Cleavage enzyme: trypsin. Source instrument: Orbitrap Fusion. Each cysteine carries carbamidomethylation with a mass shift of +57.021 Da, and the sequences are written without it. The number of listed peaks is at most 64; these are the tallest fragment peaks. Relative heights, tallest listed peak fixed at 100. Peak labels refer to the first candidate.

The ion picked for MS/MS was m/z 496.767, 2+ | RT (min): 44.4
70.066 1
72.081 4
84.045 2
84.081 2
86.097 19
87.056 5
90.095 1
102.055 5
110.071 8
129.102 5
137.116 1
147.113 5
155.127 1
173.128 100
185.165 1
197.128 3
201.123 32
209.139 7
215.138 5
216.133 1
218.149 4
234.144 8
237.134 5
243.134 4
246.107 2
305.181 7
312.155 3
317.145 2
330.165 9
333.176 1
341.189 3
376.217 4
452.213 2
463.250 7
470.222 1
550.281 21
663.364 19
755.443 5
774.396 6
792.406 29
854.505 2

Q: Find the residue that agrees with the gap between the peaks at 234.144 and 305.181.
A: Peak-to-peak difference 71.037; matches alanine (A), residue mass 71.037.

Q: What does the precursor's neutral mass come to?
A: 991.519 Da = 2 × (m/z − 1.00728).

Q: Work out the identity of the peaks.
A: y1 +K at 147.113, y2 +S at 234.144, y3 +A at 305.181, y4 +A at 376.217, y5 +S at 463.250, y6 +S at 550.281, y7 +L at 663.364, y8 +E at 792.406, b2 +SL at 201.123, b3 +E at 330.165, y1-H2O at 129.102, y2-H2O at 216.133, y8-H2O at 774.396, b3-H2O at 312.155, a2 at 173.128, int. LE-CO at 215.138, int. LE at 243.134, int. SSA at 246.107, int. SSAA at 317.145, imm. E-H2O at 84.045, imm. K-NH3 at 84.081, imm. L/I at 86.097, imm. E at 102.055

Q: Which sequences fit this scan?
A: SLELSSAASK [0.99]

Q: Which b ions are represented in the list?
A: b2 and b3.

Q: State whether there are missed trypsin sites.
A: None present.

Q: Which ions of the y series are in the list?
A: y1, y2, y3, y4, y5, y6, y7 and y8.

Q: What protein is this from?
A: Lon N-terminal domain-containing protein (CHLRE_02g141550v5, A0A2K3E436), residues 208 to 217.